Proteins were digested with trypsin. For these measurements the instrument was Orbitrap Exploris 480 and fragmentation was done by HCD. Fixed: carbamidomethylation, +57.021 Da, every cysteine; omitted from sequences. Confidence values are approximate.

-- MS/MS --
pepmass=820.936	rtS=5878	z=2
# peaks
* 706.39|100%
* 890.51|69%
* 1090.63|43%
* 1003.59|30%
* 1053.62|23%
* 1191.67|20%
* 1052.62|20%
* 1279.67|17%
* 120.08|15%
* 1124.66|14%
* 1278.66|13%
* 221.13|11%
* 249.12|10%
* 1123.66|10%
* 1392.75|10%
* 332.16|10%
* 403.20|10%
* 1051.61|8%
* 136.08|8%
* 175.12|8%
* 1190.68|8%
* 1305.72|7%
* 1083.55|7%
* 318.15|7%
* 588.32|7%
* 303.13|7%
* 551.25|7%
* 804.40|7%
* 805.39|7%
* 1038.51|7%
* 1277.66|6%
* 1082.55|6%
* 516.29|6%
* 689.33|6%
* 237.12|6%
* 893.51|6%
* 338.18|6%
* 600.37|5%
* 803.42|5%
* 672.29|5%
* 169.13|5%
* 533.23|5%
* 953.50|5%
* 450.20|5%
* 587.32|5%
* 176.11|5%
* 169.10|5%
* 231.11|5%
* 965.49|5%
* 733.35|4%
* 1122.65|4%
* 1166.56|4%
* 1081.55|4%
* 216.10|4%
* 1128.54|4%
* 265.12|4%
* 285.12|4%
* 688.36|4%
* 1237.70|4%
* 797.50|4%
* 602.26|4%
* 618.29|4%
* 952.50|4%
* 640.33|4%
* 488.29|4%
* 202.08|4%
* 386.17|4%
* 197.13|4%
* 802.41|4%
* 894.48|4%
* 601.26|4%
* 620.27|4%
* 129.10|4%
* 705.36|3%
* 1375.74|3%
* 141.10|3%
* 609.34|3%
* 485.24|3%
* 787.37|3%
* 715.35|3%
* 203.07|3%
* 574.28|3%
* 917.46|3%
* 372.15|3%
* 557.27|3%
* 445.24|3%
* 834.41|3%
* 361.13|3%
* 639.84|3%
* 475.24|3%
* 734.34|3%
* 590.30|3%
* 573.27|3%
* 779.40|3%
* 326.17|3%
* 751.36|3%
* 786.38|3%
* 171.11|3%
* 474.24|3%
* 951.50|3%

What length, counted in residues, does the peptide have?
Its length is 15 residues.

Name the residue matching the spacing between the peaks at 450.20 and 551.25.
Here the gap is 101.05, a match for threonine (T) with its residue mass of 101.05.

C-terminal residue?
Arginine, symbol R.

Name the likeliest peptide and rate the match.
FTSNTSLALPSAIYR (confidence 0.99)

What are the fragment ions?
120.08 -> imm F, 136.08 -> imm Y, 175.12 -> y_1, 202.08 -> internal SN, 216.10 -> internal NT, 221.13 -> a_2, 231.11 -> b_2-H2O, 249.12 -> b_2, 285.12 -> internal TSN-H2O, 303.13 -> internal TSN, 318.15 -> b_3-H2O, 338.18 -> y_2, 450.20 -> b_4, 533.23 -> b_5-H2O, 551.25 -> b_5, 609.34 -> y_5, 620.27 -> b_6-H2O, 688.36 -> y_13-NH3²⁺, 706.39 -> y_6, 733.35 -> b_7-H2O, 751.36 -> b_7, 890.51 -> y_8, 917.46 -> b_9-H2O, 1003.59 -> y_9, 1090.63 -> y_10, 1191.67 -> y_11, 1305.72 -> y_12, 1392.75 -> y_13
Probably co-isolated: APYAIAPSAPVPIVSGK (2+), giving 169.10 -> b_2, 332.16 -> b_3, 403.20 -> b_4, 587.32 -> b_6, 600.37 -> y_6, 1051.61 -> y_11, 1122.65 -> y_12